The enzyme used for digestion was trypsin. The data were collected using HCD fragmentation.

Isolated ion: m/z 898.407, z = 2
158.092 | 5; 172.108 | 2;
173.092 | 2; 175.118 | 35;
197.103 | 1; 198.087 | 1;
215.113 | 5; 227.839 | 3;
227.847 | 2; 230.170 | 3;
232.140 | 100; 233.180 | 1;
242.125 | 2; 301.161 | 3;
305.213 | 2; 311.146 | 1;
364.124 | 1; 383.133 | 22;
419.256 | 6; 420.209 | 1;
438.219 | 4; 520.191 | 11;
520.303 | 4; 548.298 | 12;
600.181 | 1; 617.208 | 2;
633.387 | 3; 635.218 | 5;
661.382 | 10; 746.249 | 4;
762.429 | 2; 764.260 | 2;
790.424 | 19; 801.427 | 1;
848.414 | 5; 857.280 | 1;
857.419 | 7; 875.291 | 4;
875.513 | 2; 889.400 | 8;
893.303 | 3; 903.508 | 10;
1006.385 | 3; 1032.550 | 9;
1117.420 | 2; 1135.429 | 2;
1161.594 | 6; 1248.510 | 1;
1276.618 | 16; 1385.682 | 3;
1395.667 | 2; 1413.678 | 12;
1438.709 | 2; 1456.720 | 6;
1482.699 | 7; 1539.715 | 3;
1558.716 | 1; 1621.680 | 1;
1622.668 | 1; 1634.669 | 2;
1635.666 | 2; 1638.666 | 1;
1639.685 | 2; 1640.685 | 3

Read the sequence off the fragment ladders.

The precursor is at m/z 898.407, its charge is 2+, and its neutral mass is 1794.799 Da.

Beginning at water plus a proton (19.018), read the y ions from the C-terminus:
y1 175.118: +156.100 = R
y2 232.140: +57.022 = G
y3 383.133: +150.993 = C(+47.98)
y4 520.191: +137.058 = H
y5 635.218: +115.027 = D
y6 764.260: +129.042 = E
y7 893.303: +129.043 = E
y8 1006.385: +113.082 = L/I
y9 1135.429: +129.044 = E
y10 1248.510: +113.081 = L/I
From the final y ion to the full peptide (MH+): 547.30 = a gap, perhaps D + Q, or E + N, or G + W, after taking off the terminal +304.21

The b ladder begins at 1.007 (a proton) and is read from the N-terminus:
b1 419.256: +418.249 = N with the terminal +304.21
b2 548.298: +129.042 = E
b3 661.382: +113.084 = L/I
b4 790.424: +129.042 = E
b5 903.508: +113.084 = L/I
b6 1032.550: +129.042 = E
b7 1161.594: +129.044 = E
b8 1276.618: +115.024 = D
b9 1413.678: +137.060 = H
b? 1621.680: +208.002 = an unassigned stretch
Mass difference, last b ion to MH+ minus H2O: 156.12 = R

The match is [+304.2071]-NEIEIEEDHC[+47.9847]GR (calculated mass 1794.801 Da). Note that the steps do not separate L from I.

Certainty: good
Peak labels: 158.092 is y1-NH3 | 175.118 is y1 | 215.113 is y2-NH3 | 232.140 is y2 | 305.213 is tag ion | 383.133 is y3 | 419.256 is b1 | 520.191 is y4 | 520.303 is a2 | 548.298 is b2 | 617.208 is y5-H2O | 633.387 is a3 | 635.218 is y5 | 661.382 is b3 | 746.249 is y6-H2O | 762.429 is a4 | 764.260 is y6 | 790.424 is b4 | 875.291 is y7-H2O | 875.513 is a5 | 889.400 is precursor-H2O++ | 893.303 is y7 | 903.508 is b5 | 1006.385 is y8 | 1032.550 is b6 | 1117.420 is y9-H2O | 1135.429 is y9 | 1161.594 is b7 | 1248.510 is y10 | 1276.618 is b8 | 1385.682 is a9 | 1395.667 is b9-H2O | 1413.678 is b9 | 1621.680 is b11